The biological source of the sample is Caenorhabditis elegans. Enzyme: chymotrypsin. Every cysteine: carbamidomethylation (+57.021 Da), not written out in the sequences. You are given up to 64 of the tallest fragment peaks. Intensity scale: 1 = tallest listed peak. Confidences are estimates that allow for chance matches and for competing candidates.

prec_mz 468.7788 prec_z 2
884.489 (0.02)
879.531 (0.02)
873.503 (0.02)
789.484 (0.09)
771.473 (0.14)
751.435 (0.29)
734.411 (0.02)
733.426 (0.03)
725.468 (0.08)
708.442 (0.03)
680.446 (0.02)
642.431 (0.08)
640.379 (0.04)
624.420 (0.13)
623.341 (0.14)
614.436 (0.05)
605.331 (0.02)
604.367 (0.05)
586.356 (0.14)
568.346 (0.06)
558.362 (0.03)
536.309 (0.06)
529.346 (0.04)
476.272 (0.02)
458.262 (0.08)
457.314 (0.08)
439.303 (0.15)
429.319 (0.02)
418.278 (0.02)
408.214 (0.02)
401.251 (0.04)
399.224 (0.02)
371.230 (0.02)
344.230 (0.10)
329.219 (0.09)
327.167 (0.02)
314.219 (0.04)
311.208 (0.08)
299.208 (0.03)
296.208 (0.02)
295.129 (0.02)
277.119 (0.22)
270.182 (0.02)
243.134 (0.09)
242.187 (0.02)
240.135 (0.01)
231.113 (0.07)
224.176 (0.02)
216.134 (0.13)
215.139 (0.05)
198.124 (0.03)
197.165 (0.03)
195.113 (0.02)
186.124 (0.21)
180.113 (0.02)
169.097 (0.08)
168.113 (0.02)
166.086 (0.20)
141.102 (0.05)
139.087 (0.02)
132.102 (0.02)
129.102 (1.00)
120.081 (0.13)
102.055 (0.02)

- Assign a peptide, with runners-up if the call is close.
  1) GKKSKLEF [99%]

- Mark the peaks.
  - E immonium, 102.055
- F immonium, 120.081
- y1, 166.086
- b2-H2O, 168.113
- b2-NH3, 169.097
- b2, 186.124
- internal-KS-H2O, 198.124
- internal-LE-CO, 215.139
- internal-KS, 216.134
- internal-KL, 242.187
- internal-LE, 243.134
- y2-H2O, 277.119
- y2, 295.129
- b3-H2O, 296.208
- internal-SKL-H2O, 311.208
- b3, 314.219
- internal-SKL, 329.219
- internal-KKS, 344.230
- internal-KLE, 371.230
- b4, 401.251
- y3, 408.214
- internal-KSKL, 457.314
- internal-SKLE, 458.262
- b5, 529.346
- y4, 536.309
- y5-H2O, 605.331
- a6, 614.436
- y5, 623.341
- b6-H2O, 624.420
- b6, 642.431
- y6-H2O, 733.426
- y6-NH3, 734.411
- y6, 751.435
- b7, 771.473
- y7, 879.531

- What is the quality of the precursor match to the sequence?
  Error in ppm: -1.0 (calculated m/z 468.7793).